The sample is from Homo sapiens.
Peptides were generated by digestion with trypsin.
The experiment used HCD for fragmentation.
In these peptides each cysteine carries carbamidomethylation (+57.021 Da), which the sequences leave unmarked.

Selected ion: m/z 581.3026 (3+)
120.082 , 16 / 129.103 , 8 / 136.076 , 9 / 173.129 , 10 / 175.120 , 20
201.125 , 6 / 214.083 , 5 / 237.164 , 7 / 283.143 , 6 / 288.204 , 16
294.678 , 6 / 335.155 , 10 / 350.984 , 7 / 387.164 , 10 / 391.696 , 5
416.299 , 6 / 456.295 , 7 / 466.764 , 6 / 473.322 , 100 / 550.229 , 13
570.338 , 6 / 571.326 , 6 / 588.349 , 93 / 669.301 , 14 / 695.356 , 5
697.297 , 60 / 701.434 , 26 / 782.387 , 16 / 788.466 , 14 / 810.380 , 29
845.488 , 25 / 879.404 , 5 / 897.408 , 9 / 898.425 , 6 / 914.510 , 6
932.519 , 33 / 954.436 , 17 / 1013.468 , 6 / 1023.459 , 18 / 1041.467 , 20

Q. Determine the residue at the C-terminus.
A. Arginine, written R.

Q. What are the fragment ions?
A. 175.12: y1 +R; 288.20: y2 +L; 416.30: y3 +K; 473.32: y4 +G; 237.16: y4(2+); 588.35: y5 +D; 294.68: y5(2+); 701.43: y6 +L; 788.47: y7 +S; 845.49: y8 +G; 932.52: y9 +S; 466.76: y9(2+); 387.16: b3 +DDR; 550.23: b4 +Y; 697.30: b5 +F; 810.38: b6 +L; 897.41: b7 +S; 954.44: b8 +G; 1041.47: b9 +S; 456.30: y4-NH3; 570.34: y5-H2O; 571.33: y5-NH3; 914.51: y9-H2O; 879.40: b7-H2O; 1023.46: b9-H2O; 669.30: a5; 782.39: a6; 1013.47: a9; 173.13: internal-LS-CO; 201.13: internal-LS; 120.08: F immonium; 136.08: Y immonium

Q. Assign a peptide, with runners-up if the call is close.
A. DDRYFLSGSLDGKLR, probability 0.99

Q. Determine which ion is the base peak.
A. m/z 473.322 = y4; the last 4 residues (GKLR), charge 1+.

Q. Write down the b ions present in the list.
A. b3, b4, b5, b6, b7, b8 and b9.

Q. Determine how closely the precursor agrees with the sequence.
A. The theoretical m/z is 581.3004, which gives an error of +3.7 ppm.

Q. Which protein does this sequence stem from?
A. WD repeat-containing protein 44 (WDR44, Q5JSH3), residues 659 to 673.